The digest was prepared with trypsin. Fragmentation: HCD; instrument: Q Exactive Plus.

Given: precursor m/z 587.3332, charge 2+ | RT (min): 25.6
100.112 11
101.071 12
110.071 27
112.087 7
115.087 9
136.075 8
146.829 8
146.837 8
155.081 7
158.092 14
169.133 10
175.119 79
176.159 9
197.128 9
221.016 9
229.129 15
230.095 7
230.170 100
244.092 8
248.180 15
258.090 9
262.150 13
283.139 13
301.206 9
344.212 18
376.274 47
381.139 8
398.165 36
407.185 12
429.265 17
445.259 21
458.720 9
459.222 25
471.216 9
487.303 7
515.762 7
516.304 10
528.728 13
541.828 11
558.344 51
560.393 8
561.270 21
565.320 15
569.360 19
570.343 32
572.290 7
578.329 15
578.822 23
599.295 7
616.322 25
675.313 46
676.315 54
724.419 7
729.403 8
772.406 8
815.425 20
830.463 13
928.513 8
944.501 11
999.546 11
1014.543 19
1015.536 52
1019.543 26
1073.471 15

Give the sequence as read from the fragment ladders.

Given a precursor m/z of 587.3332 and a charge of 2+, the neutral mass equals 1172.652 Da.

y ions, from the C-terminus, starting at water plus a proton (19.018):
y1 175.119: +156.101 = R
y ion 616.322: +441.203 = a gap (residues unknown)
y ion 729.403: +113.081 = L/I
Spacing between the final y ion and MH+: 444.26 = possibly N + T, or Q + S, after taking off the terminal +229.16 (order not shown)

b series | from N-terminus | start H+ (1.007):
b1 344.212: +343.205 = N with the terminal +229.16
b2 445.259: +101.047 = T
b3 558.344: +113.085 = L/I
b5 815.425: +257.081 = possibly C(+57.02) + P (order not shown)
b6 928.513: +113.088 = L/I
b7 999.546: +71.033 = A
Between the last b ion and the whole peptide (MH+ - H2O): 156.10 = R

Together the steps give (tmt)-NTL<257.081>LAR, with each open stretch written as its mass. Read L as L or I.

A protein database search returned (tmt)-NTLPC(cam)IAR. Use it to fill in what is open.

- PC(cam): calculated 257.083, observed 257.081
Whole peptide: calculated 1172.654 Da, measured 1172.652.

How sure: very high
Assigned peaks: 175.119 y1; 616.322 y5; 729.403 y6; 344.212 b1; 445.259 b2; 558.344 b3; 815.425 b5; 928.513 b6; 999.546 b7; 158.092 y1-NH3; 229.129 y2-NH3; 599.295 y5-NH3; 578.329 precursor-H2O 2+; 578.822 precursor-NH3 2+; 112.087 R-NH3 immonium; 230.170 cleaved tag